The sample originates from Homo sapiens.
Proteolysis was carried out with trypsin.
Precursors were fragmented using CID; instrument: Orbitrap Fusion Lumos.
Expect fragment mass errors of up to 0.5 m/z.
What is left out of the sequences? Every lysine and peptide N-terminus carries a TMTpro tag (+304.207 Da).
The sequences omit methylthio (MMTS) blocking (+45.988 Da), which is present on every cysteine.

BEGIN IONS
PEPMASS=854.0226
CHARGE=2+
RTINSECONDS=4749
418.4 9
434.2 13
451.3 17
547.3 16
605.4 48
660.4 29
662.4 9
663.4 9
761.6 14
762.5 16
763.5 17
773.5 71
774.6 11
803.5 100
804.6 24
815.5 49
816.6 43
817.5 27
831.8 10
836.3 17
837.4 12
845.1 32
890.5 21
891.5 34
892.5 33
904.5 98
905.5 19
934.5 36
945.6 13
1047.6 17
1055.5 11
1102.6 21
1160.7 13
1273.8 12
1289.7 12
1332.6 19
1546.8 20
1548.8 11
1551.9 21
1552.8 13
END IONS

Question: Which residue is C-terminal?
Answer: Lysine (K)

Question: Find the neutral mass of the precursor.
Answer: Taking the proton mass 1.00728 off the m/z and then multiplying by 2 gives 1706.031 Da.

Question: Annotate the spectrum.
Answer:
| m/z | ion |
|---|---|
| 451.3 | y1 |
| 605.4 | y3 |
| 803.5 | y5 |
| 934.5 | y6 |
| 1047.6 | y7 |
| 1160.7 | y8 |
| 1273.8 | y9 |
| 434.2 | b1 |
| 547.3 | b2 |
| 660.4 | b3 |
| 773.5 | b4 |
| 904.5 | b5 |
| 1102.6 | b7 |
| 845.1 | precursor-H2O²⁺ |
| 774.6 | b4 13C |
| 804.6 | y5 13C |
| 905.5 | b5 13C |

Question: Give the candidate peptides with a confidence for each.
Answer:
- EILLMPTPGK (confidence 99%)

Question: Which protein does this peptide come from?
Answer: ALK tyrosine kinase receptor (ALK, Q9UM73), residues 374 to 383.

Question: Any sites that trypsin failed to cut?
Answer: None.

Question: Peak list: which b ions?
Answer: b1, b2, b3, b4, b5 and b7.

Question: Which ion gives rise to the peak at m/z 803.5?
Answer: m/z 803.5 represents y5, namely the last 5 residues (PTPGK), charge 1+.